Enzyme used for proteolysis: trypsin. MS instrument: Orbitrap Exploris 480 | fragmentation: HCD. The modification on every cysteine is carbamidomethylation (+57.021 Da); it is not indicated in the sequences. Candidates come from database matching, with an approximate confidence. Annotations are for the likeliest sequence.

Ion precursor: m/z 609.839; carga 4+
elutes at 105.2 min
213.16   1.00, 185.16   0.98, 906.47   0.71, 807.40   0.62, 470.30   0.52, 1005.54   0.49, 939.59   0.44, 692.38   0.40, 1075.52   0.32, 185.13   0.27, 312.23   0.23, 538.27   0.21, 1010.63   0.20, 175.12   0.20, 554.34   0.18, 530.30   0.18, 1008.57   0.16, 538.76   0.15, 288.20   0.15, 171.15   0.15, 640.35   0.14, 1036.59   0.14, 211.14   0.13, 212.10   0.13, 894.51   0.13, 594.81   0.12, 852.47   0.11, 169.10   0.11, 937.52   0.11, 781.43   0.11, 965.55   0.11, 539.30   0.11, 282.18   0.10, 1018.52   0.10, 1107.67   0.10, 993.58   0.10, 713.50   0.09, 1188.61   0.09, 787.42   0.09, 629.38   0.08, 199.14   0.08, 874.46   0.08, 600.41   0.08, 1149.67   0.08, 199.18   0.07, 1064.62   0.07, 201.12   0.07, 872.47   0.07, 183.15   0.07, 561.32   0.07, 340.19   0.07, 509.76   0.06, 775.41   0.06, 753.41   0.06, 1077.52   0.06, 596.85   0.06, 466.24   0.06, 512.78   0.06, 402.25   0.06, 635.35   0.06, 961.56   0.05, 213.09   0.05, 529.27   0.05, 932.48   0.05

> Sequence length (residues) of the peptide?
23 residues in total.

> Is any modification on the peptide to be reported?
No, none to report.

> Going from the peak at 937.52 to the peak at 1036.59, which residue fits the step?
Gap: 99.07 | Match: valine (V) | Residue mass: 99.07

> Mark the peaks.
- 175.12: y1+
- 185.13: b2+
- 282.18: LAP internal
- 288.20: y2+
- 312.23: VLV internal
- 402.25: y3+
- 466.24: y8++
- 509.76: y9++
- 529.27: y10-H2O++
- 538.27: y10++
- 539.30: y4+
- 594.81: y11++
- 635.35: y12-H2O++
- 640.35: y5+
- 692.38: y13-NH3++
- 787.42: y6+
- 874.46: y7+
- 937.52: b9+
- 1018.52: y9+
- 1036.59: b10+
- 1075.52: y10+
- 1149.67: b11+
- 1188.61: y11+

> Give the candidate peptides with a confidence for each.
1) ALAPLREEGVLVIGSGSFTHNLR	99%

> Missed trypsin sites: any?
1, C-terminal to R6.

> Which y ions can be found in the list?
y1, y2, y3, y4, y5, y6, y7, y8, y9, y10 and y11.

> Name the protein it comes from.
Extradiol ring-cleavage dioxygenase, class III enzyme, subunit B (Catalytic subunit) (Rmet_3401, Q1LHV3), residues 155 to 177.